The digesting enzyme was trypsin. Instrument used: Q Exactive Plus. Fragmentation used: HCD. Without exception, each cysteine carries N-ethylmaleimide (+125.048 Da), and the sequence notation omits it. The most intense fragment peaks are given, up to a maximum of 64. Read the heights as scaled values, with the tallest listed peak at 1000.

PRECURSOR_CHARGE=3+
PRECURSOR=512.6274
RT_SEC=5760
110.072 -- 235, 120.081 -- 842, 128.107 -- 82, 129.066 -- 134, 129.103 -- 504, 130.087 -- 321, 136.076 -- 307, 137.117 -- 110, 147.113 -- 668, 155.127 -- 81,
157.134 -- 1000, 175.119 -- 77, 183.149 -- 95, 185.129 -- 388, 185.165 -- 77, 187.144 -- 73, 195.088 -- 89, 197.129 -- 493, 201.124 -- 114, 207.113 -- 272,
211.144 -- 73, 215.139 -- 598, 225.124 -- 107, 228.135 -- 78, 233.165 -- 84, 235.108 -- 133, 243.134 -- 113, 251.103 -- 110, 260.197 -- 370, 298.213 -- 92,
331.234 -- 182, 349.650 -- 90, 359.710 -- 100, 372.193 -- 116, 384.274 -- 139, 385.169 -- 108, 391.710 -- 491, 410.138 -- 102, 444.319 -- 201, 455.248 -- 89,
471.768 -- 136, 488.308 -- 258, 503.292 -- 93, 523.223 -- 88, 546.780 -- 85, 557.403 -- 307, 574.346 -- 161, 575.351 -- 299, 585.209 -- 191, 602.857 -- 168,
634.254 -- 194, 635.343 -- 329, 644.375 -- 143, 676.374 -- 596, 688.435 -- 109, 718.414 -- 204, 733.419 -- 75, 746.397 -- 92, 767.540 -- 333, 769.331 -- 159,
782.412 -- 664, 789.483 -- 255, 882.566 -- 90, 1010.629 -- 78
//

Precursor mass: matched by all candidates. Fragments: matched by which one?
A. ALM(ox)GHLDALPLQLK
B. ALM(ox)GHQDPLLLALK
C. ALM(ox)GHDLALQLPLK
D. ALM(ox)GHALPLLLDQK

Candidate B. Matches (b and y ions) = 7 for A, 16 for B, 7 for C and 7 for D.

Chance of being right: 0.99
Explained peaks: 110.07 = immonium H; 129.10 = y1-H2O; 130.09 = y1-NH3; 147.11 = y1; 157.13 = a2; 185.13 = b2; 260.20 = y2; 298.21 = int(LLA); 331.23 = y3; 384.27 = y7 2+; 385.17 = b7 2+; 444.32 = y4; 546.78 = b10 2+; 557.40 = y5; 574.35 = y10 2+; 602.86 = y11 2+; 644.38 = y12-CH4SO 2+; 676.37 = y12 2+; 767.54 = y7; 769.33 = b7; 882.57 = y8; 1010.63 = y9